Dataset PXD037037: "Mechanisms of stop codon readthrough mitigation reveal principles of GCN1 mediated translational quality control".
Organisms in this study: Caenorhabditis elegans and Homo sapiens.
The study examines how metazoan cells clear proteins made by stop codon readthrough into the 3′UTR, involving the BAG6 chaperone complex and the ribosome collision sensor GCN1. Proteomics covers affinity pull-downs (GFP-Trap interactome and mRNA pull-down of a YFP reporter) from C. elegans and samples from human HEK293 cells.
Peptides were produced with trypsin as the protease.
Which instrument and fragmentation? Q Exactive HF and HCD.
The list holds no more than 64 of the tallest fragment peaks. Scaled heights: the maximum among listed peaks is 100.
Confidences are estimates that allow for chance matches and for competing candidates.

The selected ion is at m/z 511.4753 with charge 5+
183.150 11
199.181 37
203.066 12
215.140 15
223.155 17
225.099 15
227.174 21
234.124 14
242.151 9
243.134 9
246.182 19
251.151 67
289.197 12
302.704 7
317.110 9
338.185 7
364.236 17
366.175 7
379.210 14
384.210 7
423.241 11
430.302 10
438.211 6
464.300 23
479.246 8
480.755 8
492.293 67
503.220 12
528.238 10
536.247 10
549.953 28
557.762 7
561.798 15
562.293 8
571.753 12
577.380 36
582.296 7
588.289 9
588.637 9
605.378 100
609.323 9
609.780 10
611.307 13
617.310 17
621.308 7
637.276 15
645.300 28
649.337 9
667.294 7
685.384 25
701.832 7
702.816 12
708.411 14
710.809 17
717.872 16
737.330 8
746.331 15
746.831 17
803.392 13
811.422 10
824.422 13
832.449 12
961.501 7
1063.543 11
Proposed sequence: LHLAGLVSDGGVHSHIDHMFALVK - 99%
Mods: none
Molecular formula: C115H181N33O31S
Theoretical neutral mass: 2552.3322 Da
Precursor mass error: +3.1 ppm
Share of listed intensity explained: 54%
Cleavages seen: 15 of 23
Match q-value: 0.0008
Neutral mass: 2552.340 Da
Fragment assignments:
183.150 11 n/a
199.181 37 n/a
203.066 12 SD internal
215.140 15 n/a
223.155 17 a2
225.099 15 HS internal
227.174 21 n/a
234.124 14 n/a
242.151 9 LAG internal
243.134 9 n/a
246.182 19 y2
251.151 67 b2
289.197 12 n/a
302.704 7 n/a
317.110 9 SDGG internal
338.185 7 SHI internal
364.236 17 b3
366.175 7 HID internal
379.210 14 HLAG internal
384.210 7 n/a
423.241 11 y7^2
430.302 10 y4
438.211 6 n/a
464.300 23 a5
479.246 8 n/a
480.755 8 y8^2
492.293 67 b5
503.220 12 n/a
528.238 10 n/a
536.247 10 n/a
549.953 28 y15^3
557.762 7 n/a
561.798 15 n/a
562.293 8 n/a
571.753 12 n/a
577.380 36 y5
582.296 7 n/a
588.289 9 y16^3
588.637 9 n/a
605.378 100 b6
609.323 9 n/a
609.780 10 n/a
611.307 13 n/a
617.310 17 y17^3
621.308 7 n/a
637.276 15 n/a
645.300 28 n/a
649.337 9 y11^2
667.294 7 n/a
685.384 25 n/a
701.832 7 n/a
702.816 12 n/a
708.411 14 y6
710.809 17 n/a
717.872 16 y12^2
737.330 8 n/a
746.331 15 n/a
746.831 17 n/a
803.392 13 n/a
811.422 10 n/a
824.422 13 y15^2
832.449 12 n/a
961.501 7 n/a
1063.543 11 n/a